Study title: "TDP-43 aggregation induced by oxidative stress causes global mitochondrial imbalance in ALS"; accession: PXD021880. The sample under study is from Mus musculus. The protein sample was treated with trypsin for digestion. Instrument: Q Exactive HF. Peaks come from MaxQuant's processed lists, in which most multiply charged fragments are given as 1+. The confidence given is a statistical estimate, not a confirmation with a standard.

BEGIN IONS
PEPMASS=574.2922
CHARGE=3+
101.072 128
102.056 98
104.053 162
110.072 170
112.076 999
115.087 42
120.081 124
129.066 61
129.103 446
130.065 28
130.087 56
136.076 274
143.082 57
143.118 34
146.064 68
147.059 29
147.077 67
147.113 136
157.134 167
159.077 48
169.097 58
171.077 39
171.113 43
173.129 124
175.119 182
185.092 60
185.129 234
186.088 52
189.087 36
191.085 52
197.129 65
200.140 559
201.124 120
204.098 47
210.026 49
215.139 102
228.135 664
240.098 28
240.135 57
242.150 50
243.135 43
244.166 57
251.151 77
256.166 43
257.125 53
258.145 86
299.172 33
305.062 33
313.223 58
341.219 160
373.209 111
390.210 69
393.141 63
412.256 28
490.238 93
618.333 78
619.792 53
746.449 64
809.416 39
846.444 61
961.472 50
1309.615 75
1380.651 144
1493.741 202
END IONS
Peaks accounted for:
175.119,y1 +R
490.238,y4 +NNS
618.333,y5 +K
846.444,y7 +VE
961.472,y8 +D
619.792,y11++ +GGY
1309.615,y12 +A
1380.651,y13 +A
1493.741,y14 +L
228.135,b2 +K(+27.99)A
341.219,b3 +L
171.113,b3++
412.256,b4 +A
242.150,b5++ +A
299.172,b7++ +GG
129.103,a1
200.140,a2
313.223,a3
101.072,AG-CO internal
115.087,AA-CO internal
129.066,AG internal
143.082,AA internal
157.134,AL-CO internal
185.129,AL internal
186.088,AGG internal
240.135,EK-H2O internal
256.166,ALA internal
257.125,AAGG internal
258.145,EK internal
393.141,GGYD internal
102.056,immonium E
136.076,immonium Y
Ranked matches:
* K(+27.99)ALAAGGYDVEKNNSR	80%
Precursor neutral mass: 1719.855 Da